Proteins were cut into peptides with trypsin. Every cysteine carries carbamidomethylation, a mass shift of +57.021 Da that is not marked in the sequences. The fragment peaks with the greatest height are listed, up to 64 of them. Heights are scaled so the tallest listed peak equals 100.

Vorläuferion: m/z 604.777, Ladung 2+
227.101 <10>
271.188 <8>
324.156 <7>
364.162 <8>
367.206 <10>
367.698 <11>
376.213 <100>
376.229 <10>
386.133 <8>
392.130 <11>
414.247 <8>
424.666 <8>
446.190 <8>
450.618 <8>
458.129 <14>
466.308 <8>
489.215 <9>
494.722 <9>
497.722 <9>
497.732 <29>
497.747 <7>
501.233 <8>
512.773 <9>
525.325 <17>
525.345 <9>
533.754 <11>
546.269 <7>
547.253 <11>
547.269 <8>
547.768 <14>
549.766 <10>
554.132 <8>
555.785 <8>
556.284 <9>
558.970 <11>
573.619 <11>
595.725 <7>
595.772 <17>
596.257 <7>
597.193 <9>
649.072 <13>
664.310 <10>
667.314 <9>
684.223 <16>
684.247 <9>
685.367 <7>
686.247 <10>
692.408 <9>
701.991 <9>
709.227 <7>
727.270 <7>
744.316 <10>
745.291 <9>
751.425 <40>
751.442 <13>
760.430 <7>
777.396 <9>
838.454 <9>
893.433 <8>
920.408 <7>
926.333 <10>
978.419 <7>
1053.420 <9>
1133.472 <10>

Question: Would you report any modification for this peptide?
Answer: Yes; phosphorylation on Y3.

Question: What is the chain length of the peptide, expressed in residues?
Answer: 9 amino acid residues.

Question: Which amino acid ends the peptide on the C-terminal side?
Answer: R, that is, arginine.

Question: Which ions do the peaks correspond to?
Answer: 525.325 y4, 751.425 y6, 376.213 y6²⁺, 497.732 y7²⁺, 547.269 y8²⁺, 458.129 b3, 684.223 b5, 367.206 y6-H2O²⁺, 367.698 y6-NH3²⁺, 489.215 y7-NH3²⁺, 555.785 prec-H3PO4²⁺, 595.772 prec-H2O²⁺, 596.257 prec-NH3²⁺, 324.156 int. PEP, 556.284 prec-H3PO4²⁺ 13C

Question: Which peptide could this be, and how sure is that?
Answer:
- DVY[Phospho]PEPPRR: 0.95

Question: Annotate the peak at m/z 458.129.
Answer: The peak at m/z 458.129 is the ion b3, which here means the first 3 residues (DVY), charge 1+.

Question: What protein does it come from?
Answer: NADH dehydrogenase [ubiquinone] 1 beta subcomplex subunit 10 (NDUFB10, O96000), residues 8 to 16.

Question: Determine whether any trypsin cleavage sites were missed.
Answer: Total missed: 1 (after R8).

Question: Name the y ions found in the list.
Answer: y4, y6, y7 and y8.